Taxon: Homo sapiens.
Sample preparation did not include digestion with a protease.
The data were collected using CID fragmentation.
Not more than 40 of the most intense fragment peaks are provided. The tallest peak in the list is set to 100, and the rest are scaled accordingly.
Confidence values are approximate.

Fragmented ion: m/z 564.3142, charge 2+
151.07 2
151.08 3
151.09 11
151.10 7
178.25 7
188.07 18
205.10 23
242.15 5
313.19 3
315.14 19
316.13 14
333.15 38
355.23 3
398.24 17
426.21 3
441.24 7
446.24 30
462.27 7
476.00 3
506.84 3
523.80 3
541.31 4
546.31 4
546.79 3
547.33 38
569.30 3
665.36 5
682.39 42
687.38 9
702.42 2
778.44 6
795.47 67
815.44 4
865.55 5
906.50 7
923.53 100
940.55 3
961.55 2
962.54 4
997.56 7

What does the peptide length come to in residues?
The peptide is 9 residues long.

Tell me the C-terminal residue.
Residue: tryptophan (W).

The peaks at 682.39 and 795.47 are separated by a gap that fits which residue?
Observed 113.08, residue mass 113.08, matched to leucine or isoleucine (L/I).

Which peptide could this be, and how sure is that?
QALQQLLQW - very strong, 98%

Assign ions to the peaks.
m/z 205.10: y1
m/z 333.15: y2
m/z 446.24: y3
m/z 687.38: y5
m/z 815.44: y6
m/z 313.19: b3
m/z 441.24: b4
m/z 569.30: b5
m/z 682.39: b6
m/z 795.47: b7
m/z 923.53: b8
m/z 315.14: y2-18
m/z 316.13: y2-17
m/z 541.31: y4-18
m/z 665.36: b6-17
m/z 778.44: b7-17
m/z 906.50: b8-17
m/z 242.15: internal LQ
m/z 355.23: internal QLL